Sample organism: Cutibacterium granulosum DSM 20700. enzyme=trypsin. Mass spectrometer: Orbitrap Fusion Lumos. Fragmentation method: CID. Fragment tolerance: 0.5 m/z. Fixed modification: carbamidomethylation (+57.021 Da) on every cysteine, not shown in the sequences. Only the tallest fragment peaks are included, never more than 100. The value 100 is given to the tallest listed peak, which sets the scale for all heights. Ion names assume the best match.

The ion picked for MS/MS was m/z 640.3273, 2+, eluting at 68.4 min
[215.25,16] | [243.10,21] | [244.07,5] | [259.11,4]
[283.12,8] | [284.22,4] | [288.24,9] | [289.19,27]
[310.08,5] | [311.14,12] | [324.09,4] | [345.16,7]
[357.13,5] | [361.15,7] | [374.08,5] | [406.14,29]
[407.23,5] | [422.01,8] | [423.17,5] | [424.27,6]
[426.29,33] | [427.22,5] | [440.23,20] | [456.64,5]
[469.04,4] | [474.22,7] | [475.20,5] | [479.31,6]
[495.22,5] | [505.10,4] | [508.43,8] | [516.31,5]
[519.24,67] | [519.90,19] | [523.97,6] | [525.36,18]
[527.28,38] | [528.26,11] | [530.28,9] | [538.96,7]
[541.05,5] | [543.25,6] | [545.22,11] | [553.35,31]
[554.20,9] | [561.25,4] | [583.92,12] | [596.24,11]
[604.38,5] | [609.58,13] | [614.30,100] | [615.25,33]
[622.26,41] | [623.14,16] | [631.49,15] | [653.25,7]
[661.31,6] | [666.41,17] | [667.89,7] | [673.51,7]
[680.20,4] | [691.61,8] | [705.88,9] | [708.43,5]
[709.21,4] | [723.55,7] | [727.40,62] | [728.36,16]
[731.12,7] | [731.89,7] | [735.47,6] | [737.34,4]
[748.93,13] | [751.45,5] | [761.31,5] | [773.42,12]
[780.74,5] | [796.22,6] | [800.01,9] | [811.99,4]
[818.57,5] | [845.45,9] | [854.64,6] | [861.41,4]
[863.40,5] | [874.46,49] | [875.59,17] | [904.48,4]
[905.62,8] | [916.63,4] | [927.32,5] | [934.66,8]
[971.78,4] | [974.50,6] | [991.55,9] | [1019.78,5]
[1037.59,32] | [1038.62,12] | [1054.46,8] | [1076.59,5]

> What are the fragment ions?
ion	m/z
a2	215.25
b2	243.10
y3	289.19
b3	406.14
b3 M+1	407.23
y4	426.29
y4 M+1	427.22
y9²⁺	519.24
y5	527.28
y5 M+1	528.26
b4	553.35
b4 M+1	554.20
y10²⁺	583.92
y6	614.30
y6 M+1	615.25
precursor-H2O²⁺	631.49
b5	666.41
y7	727.40
y7 M+1	728.36
b6-H2O	735.47
y8	874.46
y8 M+1	875.59
b8	991.55
y9	1037.59
y9 M+1	1038.62

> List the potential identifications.
LEYFISTHGGR
Conf.: 99%

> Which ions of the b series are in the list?
b2, b3, b4, b5 and b8.

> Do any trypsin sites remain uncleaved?
No site was missed.

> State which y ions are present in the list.
y3, y4, y5, y6, y7, y8, y9 and y10.

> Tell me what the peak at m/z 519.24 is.
The m/z 519.24 peak is y9²⁺, meaning the last 9 residues (YFISTHGGR), charge 2+.